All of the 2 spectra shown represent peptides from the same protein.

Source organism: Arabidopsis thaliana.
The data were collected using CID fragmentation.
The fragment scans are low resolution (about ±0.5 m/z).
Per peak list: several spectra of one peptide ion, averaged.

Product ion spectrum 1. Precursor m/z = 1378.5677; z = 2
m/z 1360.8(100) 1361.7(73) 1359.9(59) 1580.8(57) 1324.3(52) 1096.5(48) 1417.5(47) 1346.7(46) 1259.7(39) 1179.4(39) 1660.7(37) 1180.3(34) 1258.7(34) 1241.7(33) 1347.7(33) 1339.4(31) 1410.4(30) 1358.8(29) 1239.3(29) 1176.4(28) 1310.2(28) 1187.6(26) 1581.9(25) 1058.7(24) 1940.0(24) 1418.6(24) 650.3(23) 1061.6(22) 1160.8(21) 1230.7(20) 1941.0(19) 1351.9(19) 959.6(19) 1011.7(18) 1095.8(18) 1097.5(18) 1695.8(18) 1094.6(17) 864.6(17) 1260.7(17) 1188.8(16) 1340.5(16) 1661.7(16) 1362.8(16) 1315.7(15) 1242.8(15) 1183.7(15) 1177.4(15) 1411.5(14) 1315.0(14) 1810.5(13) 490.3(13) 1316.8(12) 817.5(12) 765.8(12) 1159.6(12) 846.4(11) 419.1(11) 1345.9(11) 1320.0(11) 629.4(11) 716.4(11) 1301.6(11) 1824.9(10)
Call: [iTRAQ8plex]-NAC[Carbamidomethyl]PDAYSYAYDDETSTFTC[Carbamidomethyl]T
Confidence: 99%
Annotated peaks:
b11: 1580.8
b7: 1096.5
b10: 1417.5
b9: 1346.7
y14: 1660.7
b9 13C: 1347.7
y11: 1339.4
y12: 1410.4
y10: 1176.4
b11 13C: 1581.9
b14: 1940.0
b10 13C: 1418.6
b3: 650.3
y9: 1061.6
b14 13C: 1941.0
b7 13C: 1097.5
b12: 1695.8
y11 13C: 1340.5
y14 13C: 1661.7
b8: 1183.7
y10 13C: 1177.4
y12 13C: 1411.5
b2: 490.3
y7: 817.5
b1: 419.1
y5: 629.4
y6: 716.4

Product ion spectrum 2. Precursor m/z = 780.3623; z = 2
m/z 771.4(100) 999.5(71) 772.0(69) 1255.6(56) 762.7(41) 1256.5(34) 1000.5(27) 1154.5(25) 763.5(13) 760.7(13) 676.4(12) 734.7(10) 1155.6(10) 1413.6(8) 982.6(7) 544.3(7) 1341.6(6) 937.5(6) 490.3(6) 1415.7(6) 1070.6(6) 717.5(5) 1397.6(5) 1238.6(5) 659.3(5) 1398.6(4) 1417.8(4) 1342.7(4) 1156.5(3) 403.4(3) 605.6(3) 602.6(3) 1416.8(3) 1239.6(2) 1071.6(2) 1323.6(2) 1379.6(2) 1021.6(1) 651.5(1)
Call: [iTRAQ8plex]-TGC[Carbamidomethyl]NFDASGNGR
Confidence: 99%
Annotated peaks:
parent-H2O++: 771.4
b6: 999.5
b6 13C: 1000.5
y11: 1154.5
y7: 676.4
y11 13C: 1155.6
b6-NH3: 982.6
y6-NH3: 544.3
y9: 937.5
y5: 490.3
b7: 1070.6
y7-NH3: 659.3
b7 13C: 1071.6

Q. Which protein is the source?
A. Pathogenesis-related protein 5 (At1g75040, P28493).

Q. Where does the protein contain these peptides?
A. TGCNFDASGNGR (77-88), NACPDAYSYAYDDETSTFTCT (209-229).

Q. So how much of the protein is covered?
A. Covered: 33 of 239 residues = 14%.